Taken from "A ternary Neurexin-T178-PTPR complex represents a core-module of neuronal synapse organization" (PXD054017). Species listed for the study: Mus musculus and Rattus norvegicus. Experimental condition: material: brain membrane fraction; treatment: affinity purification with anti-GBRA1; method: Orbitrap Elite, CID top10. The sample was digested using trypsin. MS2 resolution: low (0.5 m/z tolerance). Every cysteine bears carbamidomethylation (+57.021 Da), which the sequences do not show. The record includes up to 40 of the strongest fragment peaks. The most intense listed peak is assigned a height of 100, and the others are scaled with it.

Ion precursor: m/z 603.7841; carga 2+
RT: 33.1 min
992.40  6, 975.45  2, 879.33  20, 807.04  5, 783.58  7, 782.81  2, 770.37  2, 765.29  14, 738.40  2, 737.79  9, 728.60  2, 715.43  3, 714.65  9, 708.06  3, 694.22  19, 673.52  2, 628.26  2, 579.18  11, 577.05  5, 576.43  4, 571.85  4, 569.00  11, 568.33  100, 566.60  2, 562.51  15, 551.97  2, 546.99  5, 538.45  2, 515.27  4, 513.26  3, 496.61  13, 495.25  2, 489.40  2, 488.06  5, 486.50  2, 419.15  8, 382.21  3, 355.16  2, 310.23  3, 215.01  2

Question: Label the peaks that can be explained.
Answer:
419.15  y3
579.18  y4
694.22  y5
765.29  y6
879.33  y7
992.40  y8
496.61  y8++
215.01  b2
513.26  b5
628.26  b6
975.45  y8-NH3
310.23  b3-H2O
495.25  b5-H2O
770.37  b7-H2O

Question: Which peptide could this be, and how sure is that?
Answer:
#1 LTINADCPM(ox)R (99%)